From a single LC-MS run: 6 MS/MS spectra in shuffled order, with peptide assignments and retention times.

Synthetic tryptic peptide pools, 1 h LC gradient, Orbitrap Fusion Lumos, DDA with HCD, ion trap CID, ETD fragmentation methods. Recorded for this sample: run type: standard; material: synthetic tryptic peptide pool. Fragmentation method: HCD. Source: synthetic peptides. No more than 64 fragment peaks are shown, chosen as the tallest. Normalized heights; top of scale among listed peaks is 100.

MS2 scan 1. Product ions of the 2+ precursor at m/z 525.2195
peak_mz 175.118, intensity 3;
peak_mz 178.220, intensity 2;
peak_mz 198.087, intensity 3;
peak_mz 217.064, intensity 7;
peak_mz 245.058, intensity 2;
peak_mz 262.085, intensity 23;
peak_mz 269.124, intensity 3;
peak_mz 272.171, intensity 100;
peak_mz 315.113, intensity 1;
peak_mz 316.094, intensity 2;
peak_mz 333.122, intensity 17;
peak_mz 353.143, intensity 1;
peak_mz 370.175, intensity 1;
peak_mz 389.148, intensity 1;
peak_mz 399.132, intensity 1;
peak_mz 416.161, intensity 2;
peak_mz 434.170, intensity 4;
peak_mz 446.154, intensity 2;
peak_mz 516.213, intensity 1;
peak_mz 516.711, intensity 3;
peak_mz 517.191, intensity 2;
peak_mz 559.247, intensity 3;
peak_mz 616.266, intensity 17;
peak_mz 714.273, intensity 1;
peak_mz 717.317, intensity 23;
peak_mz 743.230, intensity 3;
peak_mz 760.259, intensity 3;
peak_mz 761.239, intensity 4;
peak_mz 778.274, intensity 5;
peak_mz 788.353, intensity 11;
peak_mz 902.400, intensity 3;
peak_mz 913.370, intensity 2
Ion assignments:
175.118 y1
198.087 b2-CH4SO
245.058 b2-NH3
262.085 b2
269.124 b3-CH4SO
272.171 y2
315.113 b3-H2O
316.094 b3-NH3
333.122 b3
370.175 y3-NH3
416.161 b4-H2O
434.170 b4
516.213 parent-H2O²⁺
559.247 y5
616.266 y6
714.273 b8-CH4SO
717.317 y7
760.259 b8-H2O
761.239 b8-NH3
778.274 b8
788.353 y8
902.400 y9
Ranked matches:
* M(+15.99)NATGGDDPR | very strong
Eluted at 10.7 min

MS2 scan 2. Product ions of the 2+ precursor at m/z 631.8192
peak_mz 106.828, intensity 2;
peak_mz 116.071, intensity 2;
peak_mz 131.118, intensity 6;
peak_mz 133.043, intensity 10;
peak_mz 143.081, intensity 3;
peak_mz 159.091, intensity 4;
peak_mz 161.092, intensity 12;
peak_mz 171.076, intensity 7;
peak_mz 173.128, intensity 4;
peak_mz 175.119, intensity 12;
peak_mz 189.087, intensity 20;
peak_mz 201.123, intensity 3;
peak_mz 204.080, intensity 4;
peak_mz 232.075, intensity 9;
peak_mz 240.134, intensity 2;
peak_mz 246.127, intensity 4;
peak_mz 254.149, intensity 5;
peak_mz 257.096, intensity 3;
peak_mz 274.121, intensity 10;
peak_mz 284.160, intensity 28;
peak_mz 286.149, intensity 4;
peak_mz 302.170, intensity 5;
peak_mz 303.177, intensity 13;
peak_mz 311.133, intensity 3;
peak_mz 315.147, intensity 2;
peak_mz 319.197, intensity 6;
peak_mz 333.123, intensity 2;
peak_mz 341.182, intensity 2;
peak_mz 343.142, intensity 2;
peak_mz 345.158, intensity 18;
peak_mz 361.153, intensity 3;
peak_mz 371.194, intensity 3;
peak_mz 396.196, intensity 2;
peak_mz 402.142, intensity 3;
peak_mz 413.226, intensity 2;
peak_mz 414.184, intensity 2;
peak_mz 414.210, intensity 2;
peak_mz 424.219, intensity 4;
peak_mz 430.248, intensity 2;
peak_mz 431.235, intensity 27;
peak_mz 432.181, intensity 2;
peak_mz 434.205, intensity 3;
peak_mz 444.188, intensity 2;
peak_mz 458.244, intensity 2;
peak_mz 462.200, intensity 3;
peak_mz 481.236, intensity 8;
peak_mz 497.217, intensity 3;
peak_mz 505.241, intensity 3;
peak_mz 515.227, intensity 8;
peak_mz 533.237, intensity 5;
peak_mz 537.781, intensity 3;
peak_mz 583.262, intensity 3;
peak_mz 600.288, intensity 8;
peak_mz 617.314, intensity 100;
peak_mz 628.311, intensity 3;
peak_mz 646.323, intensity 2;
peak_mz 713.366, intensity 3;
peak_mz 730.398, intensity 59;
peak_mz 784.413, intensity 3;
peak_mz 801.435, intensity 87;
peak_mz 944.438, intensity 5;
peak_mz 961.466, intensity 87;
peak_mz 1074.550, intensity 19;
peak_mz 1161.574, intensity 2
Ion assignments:
133.043 Imm-C(cam)
159.091 Imm-W
161.092 a2
171.076 b2-H2O
173.128 int SL-CO
175.119 y1
189.087 b2
201.123 int SL
204.080 int C(+57.02)A-CO
232.075 int C(+57.02)A
246.127 int LC(+57.02)-CO
274.121 int LC(+57.02)
284.160 b3-H2O
286.149 y2-NH3
302.170 b3
303.177 y2
315.147 int WQ
343.142 int SLC(+57.02)-H2O
345.158 int LC(+57.02)A
361.153 int SLC(+57.02)
413.226 y3-H2O
414.210 y3-NH3
431.235 y3
434.205 a4
444.188 b4-H2O
458.244 int LC(+57.02)AI
462.200 b4
481.236 y7²⁺
505.241 a5
515.227 b5-H2O
533.237 b5
537.781 y8²⁺
600.288 y4-NH3
617.314 y4
628.311 b6-H2O
646.323 b6
713.366 y5-NH3
730.398 y5
784.413 y6-NH3
801.435 y6
944.438 y7-NH3
961.466 y7
1074.550 y8
1161.574 y9
Ranked matches:
* TSLC(+57.02)AIWQQR | very strong
Eluted at 37.3 min

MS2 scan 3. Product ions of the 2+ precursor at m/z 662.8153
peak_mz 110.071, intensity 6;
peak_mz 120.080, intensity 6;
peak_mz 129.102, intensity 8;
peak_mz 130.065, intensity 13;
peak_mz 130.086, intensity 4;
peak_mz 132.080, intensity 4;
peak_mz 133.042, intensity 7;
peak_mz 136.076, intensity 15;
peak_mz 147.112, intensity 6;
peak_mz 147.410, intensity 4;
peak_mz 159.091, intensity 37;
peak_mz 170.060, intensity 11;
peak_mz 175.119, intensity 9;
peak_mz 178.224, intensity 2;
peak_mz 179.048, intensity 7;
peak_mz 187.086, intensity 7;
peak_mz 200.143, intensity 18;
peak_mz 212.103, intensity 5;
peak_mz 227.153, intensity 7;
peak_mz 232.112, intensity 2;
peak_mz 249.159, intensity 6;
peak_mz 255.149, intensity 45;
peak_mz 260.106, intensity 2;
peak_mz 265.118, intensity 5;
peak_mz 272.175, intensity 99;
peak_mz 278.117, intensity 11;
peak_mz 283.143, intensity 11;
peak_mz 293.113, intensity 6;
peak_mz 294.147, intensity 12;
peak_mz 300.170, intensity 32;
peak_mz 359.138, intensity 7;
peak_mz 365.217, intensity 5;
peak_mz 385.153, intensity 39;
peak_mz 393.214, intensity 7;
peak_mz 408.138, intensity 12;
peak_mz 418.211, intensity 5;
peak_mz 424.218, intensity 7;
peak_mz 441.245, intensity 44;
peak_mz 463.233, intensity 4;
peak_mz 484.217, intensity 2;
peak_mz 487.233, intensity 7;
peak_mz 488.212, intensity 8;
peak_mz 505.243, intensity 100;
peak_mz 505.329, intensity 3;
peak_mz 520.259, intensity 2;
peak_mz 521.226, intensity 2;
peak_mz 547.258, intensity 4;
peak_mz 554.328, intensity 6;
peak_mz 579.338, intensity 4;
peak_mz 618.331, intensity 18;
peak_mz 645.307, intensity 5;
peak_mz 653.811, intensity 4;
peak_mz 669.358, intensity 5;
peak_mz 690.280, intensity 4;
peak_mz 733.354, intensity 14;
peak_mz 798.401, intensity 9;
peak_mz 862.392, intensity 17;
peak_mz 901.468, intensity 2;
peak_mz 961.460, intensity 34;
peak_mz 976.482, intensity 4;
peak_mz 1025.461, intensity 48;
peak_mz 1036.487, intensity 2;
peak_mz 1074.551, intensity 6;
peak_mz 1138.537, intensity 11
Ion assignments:
129.102 y1-H2O
130.086 y1-NH3
136.076 Imm-Y
147.112 y1
159.091 Imm-W
212.103 int PN
265.118 int YE-CO
272.175 a2
293.113 int YE
294.147 y2
300.170 b2
359.138 int PNM(+15.99)
408.138 int YED
441.245 y4-CH4SO
463.233 b3
487.233 y4-H2O
488.212 y4-NH3
505.243 y4
521.226 int LYED
554.328 y5-CH4SO
618.331 y5
653.811 parent-H2O²⁺
669.358 y6-CH4SO
733.354 y6
798.401 y7-CH4SO
862.392 y7
961.460 y8-CH4SO
1025.461 y8
1074.551 y9-CH4SO
1138.537 y9
Ranked matches:
* WLYEDIPNM(+15.99)K | very strong
Eluted at 36.0 min

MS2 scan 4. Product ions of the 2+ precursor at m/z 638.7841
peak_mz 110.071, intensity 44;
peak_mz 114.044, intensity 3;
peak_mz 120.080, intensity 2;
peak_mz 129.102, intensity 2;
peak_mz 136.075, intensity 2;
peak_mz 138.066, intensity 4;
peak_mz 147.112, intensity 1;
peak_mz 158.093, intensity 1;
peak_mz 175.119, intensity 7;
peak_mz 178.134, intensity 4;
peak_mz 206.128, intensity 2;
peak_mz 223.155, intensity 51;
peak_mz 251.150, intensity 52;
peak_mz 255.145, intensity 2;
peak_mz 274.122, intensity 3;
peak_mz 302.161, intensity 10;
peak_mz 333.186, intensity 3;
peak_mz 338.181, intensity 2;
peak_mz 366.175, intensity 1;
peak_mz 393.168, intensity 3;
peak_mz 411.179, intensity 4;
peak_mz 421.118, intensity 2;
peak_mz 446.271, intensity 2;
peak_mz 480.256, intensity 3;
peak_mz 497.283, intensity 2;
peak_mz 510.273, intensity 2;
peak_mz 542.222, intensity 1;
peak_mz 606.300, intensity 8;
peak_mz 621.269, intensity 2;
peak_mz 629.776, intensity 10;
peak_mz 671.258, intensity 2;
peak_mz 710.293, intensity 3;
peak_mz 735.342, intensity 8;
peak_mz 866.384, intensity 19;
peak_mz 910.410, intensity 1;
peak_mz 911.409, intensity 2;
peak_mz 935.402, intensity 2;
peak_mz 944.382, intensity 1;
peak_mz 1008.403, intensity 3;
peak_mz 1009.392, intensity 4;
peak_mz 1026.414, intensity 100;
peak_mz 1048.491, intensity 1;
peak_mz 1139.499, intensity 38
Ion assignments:
110.071 Imm-H
158.093 y1-NH3
175.119 y1
223.155 a2
251.150 b2
274.122 int LC(+57.02)
333.186 y3
393.168 b3-H2O
411.179 b3
421.118 int C(+57.02)ME
446.271 y4
542.222 b4
606.300 y5
629.776 parent-H2O²⁺
671.258 b5
735.342 y6
866.384 y7
944.382 b7
1008.403 y8-H2O
1009.392 y8-NH3
1026.414 y8
1139.499 y9
Ranked matches:
* HLC(+57.02)MEC(+57.02)LGTR | very strong
Eluted at 25.1 min

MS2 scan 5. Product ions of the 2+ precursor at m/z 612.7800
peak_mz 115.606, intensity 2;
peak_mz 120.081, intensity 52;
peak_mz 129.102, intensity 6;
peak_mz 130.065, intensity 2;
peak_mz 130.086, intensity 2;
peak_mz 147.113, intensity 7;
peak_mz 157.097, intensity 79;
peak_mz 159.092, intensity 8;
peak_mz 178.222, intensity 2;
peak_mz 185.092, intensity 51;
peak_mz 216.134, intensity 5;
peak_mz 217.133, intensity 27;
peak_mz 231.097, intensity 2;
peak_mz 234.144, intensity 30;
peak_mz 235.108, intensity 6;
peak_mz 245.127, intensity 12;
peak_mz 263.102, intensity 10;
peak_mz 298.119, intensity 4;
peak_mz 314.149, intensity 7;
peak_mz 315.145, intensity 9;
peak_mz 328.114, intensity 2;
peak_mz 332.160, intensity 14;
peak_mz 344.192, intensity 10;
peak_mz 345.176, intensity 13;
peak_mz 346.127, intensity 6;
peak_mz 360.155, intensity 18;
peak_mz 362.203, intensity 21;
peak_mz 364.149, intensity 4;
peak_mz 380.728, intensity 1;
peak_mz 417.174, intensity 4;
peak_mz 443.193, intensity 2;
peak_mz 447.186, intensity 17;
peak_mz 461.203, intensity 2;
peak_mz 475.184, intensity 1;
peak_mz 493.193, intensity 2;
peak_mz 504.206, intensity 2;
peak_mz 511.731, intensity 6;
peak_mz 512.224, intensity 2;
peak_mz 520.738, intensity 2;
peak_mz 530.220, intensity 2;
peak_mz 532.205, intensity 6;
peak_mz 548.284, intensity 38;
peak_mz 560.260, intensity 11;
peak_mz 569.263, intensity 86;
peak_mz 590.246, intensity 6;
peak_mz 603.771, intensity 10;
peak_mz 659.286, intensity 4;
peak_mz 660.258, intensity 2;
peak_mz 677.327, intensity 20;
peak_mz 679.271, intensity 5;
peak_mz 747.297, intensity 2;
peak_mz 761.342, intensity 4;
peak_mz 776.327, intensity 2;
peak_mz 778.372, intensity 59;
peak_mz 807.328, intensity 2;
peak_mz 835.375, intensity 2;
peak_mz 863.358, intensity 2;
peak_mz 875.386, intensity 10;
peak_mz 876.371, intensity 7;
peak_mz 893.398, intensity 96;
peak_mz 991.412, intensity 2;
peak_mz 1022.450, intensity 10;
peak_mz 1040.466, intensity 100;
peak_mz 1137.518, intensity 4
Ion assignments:
120.081 Imm-F
129.102 y1-H2O
130.086 y1-NH3
147.113 y1
157.097 a2
159.092 Imm-W
185.092 b2
216.134 y2-H2O
217.133 int PF-CO
231.097 int TE
234.144 y2
235.108 int FD-CO
245.127 int PF
263.102 int FD
314.149 b3-H2O
315.145 int WQ
328.114 int DTE-H2O
332.160 b3
344.192 y3-H2O
345.176 y3-NH3
346.127 int DTE
360.155 int PFD
362.203 y3
364.149 int FDT
417.174 int TEW
447.186 b4
461.203 int PFDT
493.193 int FDTE
511.731 y8-H2O²⁺
512.224 y8-NH3²⁺
520.738 y8²⁺
530.220 b5-H2O
532.205 int DTEW
548.284 y4
560.260 y9-H2O²⁺
569.263 y9²⁺
590.246 int PFDTE
603.771 parent-H2O²⁺
677.327 y5
761.342 y6-NH3
776.327 int PFDTEW
778.372 y6
863.358 b7
875.386 y7-H2O
876.371 y7-NH3
893.398 y7
991.412 b8
1022.450 y8-H2O
1040.466 y8
1137.518 y9
Ranked matches:
* SPFDTEWQSK | very strong
Eluted at 31.8 min

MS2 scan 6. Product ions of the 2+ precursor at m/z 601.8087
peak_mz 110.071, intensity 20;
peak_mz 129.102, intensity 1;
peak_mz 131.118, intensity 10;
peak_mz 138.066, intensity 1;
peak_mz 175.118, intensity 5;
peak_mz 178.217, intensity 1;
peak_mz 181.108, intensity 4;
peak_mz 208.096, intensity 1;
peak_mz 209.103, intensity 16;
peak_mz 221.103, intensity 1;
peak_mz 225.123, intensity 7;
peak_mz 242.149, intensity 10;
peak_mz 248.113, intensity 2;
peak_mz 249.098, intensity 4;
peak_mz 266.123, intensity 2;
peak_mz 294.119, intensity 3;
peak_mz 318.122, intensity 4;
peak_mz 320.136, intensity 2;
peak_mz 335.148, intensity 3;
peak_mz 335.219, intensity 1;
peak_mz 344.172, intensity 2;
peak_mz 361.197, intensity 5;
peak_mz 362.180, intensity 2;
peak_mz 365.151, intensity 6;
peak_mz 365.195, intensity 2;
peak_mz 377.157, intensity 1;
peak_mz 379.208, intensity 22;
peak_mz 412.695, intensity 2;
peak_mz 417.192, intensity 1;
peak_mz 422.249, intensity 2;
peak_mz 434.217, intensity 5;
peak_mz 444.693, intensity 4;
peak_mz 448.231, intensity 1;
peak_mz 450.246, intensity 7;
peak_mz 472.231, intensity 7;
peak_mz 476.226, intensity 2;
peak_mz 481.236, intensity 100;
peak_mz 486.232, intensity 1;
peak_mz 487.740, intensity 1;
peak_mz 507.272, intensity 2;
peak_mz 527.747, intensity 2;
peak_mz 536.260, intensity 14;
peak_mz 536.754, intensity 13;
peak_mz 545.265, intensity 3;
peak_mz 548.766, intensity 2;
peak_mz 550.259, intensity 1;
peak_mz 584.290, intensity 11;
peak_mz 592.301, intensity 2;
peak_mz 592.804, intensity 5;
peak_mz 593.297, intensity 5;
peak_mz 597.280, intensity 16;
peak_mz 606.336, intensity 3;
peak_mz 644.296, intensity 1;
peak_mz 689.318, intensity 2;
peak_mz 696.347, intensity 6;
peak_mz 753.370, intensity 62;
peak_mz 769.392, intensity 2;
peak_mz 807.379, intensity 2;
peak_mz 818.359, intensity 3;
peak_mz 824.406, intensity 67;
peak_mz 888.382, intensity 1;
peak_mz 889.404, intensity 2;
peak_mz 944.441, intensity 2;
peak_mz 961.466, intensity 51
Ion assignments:
110.071 Imm-H
175.118 y1
181.108 int HA-CO
209.103 int HA
225.123 b2-NH3
242.149 b2
266.123 int QH
318.122 y2-NH3
335.148 y2
361.197 b3-H2O
362.180 b3-NH3
365.195 int HAGV
379.208 b3
417.192 y3-NH3
422.249 a4
434.217 y3
450.246 b4
481.236 y8²⁺
536.754 y9-NH3²⁺
545.265 y9²⁺
592.804 parent-H2O²⁺
593.297 parent-NH3²⁺
597.280 y4
606.336 b6
696.347 y5
753.370 y6
769.392 b7
807.379 y7-NH3
824.406 y7
944.441 y8-NH3
961.466 y8
Ranked matches:
* LQHAGVYVC(+57.02)R | very strong
Eluted at 18.4 min